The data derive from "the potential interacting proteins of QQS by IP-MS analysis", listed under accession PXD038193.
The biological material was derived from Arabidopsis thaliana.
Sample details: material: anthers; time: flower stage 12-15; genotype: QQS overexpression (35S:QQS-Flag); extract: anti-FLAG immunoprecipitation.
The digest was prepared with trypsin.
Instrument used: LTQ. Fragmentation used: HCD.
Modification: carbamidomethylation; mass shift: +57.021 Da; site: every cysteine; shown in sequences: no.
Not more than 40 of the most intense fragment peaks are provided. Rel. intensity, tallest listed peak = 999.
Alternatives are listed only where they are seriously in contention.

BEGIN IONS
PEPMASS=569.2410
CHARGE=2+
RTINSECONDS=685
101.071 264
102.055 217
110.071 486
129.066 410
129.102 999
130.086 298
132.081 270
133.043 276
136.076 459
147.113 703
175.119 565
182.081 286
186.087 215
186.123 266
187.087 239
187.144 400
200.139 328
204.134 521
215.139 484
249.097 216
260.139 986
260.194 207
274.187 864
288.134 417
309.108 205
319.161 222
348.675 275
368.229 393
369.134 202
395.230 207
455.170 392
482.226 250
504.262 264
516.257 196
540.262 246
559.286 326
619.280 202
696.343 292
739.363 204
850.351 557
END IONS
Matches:
1. TWCAHYN[+0.9840]GK - 0.99
Modified residues: deamidation on N7; Elemental formula: C50H68N14O15S; Mass error: -3.1 ppm; Share of listed intensity explained: 46%; Bond coverage: 6 of 8; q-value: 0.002; Precursor neutral mass: 1136.467 Da; Residues the ladder does not order: T1-W2, C3-A4
Peak annotations:
* 110.071 = imm. H
* 129.102 = y1-H2O
* 130.086 = y1-NH3
* 133.043 = imm. C(cam)
* 136.076 = imm. Y
* 147.113 = y1
* 186.123 = y2-H2O
* 204.134 = y2
* 260.139 = a2
* 288.134 = b2
* 319.161 = y3
* 369.134 = internal CAH
* 482.226 = y4
* 619.280 = y5
* 850.351 = y7